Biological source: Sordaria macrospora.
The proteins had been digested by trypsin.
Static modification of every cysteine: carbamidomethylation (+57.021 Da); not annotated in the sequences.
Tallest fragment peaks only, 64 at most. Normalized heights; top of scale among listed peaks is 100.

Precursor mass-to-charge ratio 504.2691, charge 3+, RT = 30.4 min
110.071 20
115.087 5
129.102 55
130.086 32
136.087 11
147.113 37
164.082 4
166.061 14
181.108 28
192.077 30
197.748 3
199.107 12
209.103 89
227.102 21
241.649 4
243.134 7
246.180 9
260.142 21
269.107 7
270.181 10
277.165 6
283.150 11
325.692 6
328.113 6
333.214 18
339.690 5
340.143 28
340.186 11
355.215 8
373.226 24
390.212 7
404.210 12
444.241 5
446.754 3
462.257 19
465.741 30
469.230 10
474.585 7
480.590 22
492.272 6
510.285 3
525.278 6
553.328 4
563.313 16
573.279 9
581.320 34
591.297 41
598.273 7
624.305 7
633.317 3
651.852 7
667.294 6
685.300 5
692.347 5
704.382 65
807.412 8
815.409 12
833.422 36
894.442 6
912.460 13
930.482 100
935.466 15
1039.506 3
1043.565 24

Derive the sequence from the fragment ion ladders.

Precursor m/z = 504.2691, charge = 3+, neutral mass = 1509.785 Da.

From the C-terminus, the y series, with water plus one proton (19.018) as its origin:
y1 147.113: +128.095 = K
y2 246.180: +99.067 = V
y3 333.214: +87.034 = S
y4 462.257: +129.043 = E
y5 591.297: +129.040 = E
y6 704.382: +113.085 = L/I
y7 833.422: +129.040 = E
y8 930.482: +97.060 = P
y9 1043.565: +113.083 = L/I
Spacing between the final y ion and MH+: 467.23 = unidentified residues

Reading the b ions from the N-terminus, with a proton (1.007) as the start:
b2 209.103: +208.096 = a mass that would fit A + H
b3 340.143: +131.040 = M
b5 581.320: +241.177 = a mass that would fit K + L/I
b7 807.412: +226.092 = a mass that would fit E + P

b 340.143 plus y 1043.565 differs from the neutral mass plus two protons by 128.09 = K

What the steps support is <gap 208.096>MKLPELEESVK; they leave the rest open. Read L as L or I.

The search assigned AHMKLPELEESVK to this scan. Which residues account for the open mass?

AH accounts for the 208.096 gap (calc. 208.096).
Peptide mass: 1509.786 Da (calculated).

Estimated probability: 99%
Matched peaks:
930.482 → y8
209.103 → b2
704.382 → y6
129.102 → y1-H2O
591.297 → y5
147.113 → y1
833.422 → y7
581.320 → b5
130.086 → y1-NH3
465.741 → y8++
340.143 → b3
181.108 → a2
373.226 → MKL internal
1043.565 → y9
480.590 → y12+++
260.142 → MK internal
227.102 → PE internal
110.071 → immonium H
462.257 → y4
333.214 → y3
563.313 → b5-H2O
912.460 → y8-H2O
404.210 → b7++
815.409 → y7-H2O
199.107 → PE-CO internal
340.186 → LPE internal
469.230 → PELE internal
246.180 → y2
573.279 → y5-H2O
807.412 → b7
651.852 → y11++
269.107 → HM internal
243.134 → EL internal
624.305 → b11-H2O++
598.273 → PELEE internal
525.278 → b9++
339.690 → b6++
444.241 → y4-H2O
685.300 → PELEES internal
553.328 → a5
510.285 → HMKL internal
633.317 → b11++